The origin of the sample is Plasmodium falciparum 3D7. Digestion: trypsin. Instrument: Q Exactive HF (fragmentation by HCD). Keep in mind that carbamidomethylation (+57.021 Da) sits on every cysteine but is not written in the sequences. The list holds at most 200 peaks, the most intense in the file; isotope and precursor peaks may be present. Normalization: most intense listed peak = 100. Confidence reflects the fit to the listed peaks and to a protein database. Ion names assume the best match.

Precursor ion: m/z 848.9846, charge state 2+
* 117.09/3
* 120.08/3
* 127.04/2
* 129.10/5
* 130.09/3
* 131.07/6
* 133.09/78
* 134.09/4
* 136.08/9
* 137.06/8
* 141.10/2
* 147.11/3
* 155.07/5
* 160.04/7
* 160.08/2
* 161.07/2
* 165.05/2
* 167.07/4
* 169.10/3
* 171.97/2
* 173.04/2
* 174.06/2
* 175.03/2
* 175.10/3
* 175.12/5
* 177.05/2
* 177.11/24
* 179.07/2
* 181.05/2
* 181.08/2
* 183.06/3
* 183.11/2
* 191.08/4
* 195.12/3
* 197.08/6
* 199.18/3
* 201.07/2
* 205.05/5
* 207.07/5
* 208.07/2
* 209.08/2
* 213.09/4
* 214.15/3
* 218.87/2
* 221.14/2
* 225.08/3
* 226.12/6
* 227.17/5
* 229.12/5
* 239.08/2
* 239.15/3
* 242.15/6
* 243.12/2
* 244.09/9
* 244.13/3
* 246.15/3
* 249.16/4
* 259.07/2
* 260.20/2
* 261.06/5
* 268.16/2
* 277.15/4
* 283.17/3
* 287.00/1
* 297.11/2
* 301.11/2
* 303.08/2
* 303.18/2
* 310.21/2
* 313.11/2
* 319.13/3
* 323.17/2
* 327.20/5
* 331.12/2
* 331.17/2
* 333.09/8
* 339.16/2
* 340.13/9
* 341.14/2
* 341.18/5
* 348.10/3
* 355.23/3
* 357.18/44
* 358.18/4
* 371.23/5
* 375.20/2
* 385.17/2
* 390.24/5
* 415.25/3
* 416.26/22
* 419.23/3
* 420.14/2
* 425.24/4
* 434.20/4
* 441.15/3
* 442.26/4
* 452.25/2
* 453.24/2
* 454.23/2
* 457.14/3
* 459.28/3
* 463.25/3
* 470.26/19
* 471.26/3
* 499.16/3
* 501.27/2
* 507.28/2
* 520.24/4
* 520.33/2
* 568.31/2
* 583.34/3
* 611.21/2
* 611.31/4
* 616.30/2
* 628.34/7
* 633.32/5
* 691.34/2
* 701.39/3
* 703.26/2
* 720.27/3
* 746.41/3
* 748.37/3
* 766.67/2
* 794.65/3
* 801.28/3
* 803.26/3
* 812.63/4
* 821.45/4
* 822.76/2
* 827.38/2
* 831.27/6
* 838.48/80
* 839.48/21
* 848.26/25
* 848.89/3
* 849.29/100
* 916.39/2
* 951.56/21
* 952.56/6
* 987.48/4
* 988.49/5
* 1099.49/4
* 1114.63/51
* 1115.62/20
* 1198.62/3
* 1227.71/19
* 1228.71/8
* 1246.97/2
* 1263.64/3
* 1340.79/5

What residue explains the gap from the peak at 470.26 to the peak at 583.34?
The two peaks differ by 113.08; this matches leucine or isoleucine (L/I), residue mass 113.08.

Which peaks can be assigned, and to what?
imm(Y) = 136.08; y1 = 175.12; internal LI-CO = 199.18; internal QL-CO = 214.15; internal LI = 227.17; b2 = 229.12; internal QL = 242.15; internal DQ = 244.09; internal IY-CO = 249.16; internal IY = 277.15; y3 = 303.18; b3-H2O = 339.16; internal QLI = 355.23; b3 = 357.18; b3 isotope = 358.18; internal LIY = 390.24; y4 = 416.26; a4 = 442.26; b4-H2O = 452.25; b4-NH3 = 453.24; internal PDLGA = 454.23; b4 = 470.26; b5 = 583.34; y6-NH3 = 611.31; y6 = 628.34; b6 = 746.41; y8-NH3 = 821.45; y8 = 838.48; y8 isotope = 839.48; y9 = 951.56; y9 isotope = 952.56; y10 = 1114.63; y10 isotope = 1115.62; y11 = 1227.71; y11 isotope = 1228.71; y12 = 1340.79

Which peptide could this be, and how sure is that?
LDQLIYIPLPDLGAR
Reliability: very high, 99%

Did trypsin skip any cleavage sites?
The peptide contains none.